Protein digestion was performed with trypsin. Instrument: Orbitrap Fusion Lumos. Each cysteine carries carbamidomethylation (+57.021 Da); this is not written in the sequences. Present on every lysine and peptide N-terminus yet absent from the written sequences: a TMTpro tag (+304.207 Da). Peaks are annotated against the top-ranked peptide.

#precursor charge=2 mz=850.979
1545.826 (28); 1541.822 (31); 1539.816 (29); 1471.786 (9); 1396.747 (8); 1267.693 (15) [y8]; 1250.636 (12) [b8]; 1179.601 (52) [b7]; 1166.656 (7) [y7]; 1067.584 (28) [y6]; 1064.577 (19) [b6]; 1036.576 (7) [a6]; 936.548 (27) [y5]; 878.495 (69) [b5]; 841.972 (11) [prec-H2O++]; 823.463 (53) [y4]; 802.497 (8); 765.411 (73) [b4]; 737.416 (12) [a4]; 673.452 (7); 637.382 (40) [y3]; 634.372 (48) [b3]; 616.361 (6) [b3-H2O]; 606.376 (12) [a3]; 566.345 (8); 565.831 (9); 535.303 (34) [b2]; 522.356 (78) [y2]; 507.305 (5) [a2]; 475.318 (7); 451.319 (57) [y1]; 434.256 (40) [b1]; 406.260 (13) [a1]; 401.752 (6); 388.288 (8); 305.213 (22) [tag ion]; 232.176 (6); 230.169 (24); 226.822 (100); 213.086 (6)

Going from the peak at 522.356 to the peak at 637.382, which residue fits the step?
Between the peaks lies a gap of 115.026, matching aspartate (D), for which the residue mass is 115.027.

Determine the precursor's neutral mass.
Result 1699.943 Da; calc: (m/z − 1.00728) × 2.

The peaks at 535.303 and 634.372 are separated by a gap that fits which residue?
Taking the difference yields 99.069, in agreement with valine (V), residue mass 99.068.

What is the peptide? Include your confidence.
ETVMLWDAK (very strong, 99%)